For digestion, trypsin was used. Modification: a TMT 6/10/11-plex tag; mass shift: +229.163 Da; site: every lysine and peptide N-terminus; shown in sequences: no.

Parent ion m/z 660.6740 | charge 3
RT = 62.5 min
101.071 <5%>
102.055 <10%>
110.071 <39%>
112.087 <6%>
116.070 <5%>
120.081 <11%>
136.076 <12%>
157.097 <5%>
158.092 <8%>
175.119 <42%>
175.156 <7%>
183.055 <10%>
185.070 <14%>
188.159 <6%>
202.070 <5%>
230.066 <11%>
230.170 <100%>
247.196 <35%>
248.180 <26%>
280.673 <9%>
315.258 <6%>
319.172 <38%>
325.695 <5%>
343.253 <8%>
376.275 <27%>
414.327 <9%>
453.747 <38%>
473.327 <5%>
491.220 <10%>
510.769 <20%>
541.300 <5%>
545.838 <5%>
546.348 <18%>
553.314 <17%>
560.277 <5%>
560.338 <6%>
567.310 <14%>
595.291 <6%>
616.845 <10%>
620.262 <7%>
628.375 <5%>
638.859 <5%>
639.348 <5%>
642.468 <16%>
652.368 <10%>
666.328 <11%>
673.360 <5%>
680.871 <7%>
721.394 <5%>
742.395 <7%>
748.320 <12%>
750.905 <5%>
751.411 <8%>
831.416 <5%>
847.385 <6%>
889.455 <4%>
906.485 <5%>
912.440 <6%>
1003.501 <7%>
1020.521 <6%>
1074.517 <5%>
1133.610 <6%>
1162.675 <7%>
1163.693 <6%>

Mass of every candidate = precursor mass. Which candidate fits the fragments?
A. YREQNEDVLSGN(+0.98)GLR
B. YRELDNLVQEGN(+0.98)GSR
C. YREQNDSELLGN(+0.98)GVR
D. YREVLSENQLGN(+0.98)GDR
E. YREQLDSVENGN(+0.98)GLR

Option B. b and y ions with a match: 1 for A, 16 for B, 1 for C, 1 for D and 1 for E.

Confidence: 99%
Labelled peaks: y1+ (175.119); y3+ (319.172); y5+ (491.220); y6+ (620.262); y7+ (748.320); y8+ (847.385); y10+ (1074.517); b5+ (906.485); b5++ (453.747); b6+ (1020.521); b6++ (510.769); b7+ (1133.610); b7++ (567.310); b8++ (616.845); b9++ (680.871); b12++ (831.416); y1-NH3+ (158.092); b5-NH3+ (889.455); b6-NH3+ (1003.501); immonium Q (101.071); immonium E (102.055); immonium R-NH3 (112.087); immonium Y (136.076); cleaved tag (230.170)